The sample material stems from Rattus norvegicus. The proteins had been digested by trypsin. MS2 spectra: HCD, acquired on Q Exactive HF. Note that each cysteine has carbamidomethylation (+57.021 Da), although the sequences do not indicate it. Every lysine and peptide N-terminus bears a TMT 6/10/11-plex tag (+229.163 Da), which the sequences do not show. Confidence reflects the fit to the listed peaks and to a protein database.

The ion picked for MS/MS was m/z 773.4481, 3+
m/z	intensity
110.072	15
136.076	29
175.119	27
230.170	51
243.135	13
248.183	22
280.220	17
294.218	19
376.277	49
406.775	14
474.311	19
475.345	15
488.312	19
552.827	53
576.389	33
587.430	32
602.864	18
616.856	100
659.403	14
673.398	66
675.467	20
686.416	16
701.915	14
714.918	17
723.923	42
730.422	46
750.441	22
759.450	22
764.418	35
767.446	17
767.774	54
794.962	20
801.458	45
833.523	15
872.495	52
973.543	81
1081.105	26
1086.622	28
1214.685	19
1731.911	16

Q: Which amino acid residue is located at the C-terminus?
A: Arginine, written R.

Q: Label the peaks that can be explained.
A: 616.856 [b6(2+)], 973.543 [y10], 673.398 [y6], 767.774 [parent-NH3(3+)], 552.827 [b5(2+)], 872.495 [y9], 230.170 [intact tag], 730.422 [y7], 801.458 [y8], 723.923 [b8(2+)], 587.430 [b1], 136.076 [Imm-Y], 1086.622 [y11], 175.119 [y1], 750.441 [b9-H2O(2+)], 794.962 [b10(2+)], 294.218 [b1(2+)], 1214.685 [y12], 767.446 [parent-H2O(3+)], 714.918 [b8-H2O(2+)], 1731.911 [y16], 406.775 [b3(2+)]

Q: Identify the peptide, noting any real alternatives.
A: KPQYEQLTAAGQGILSR [secure]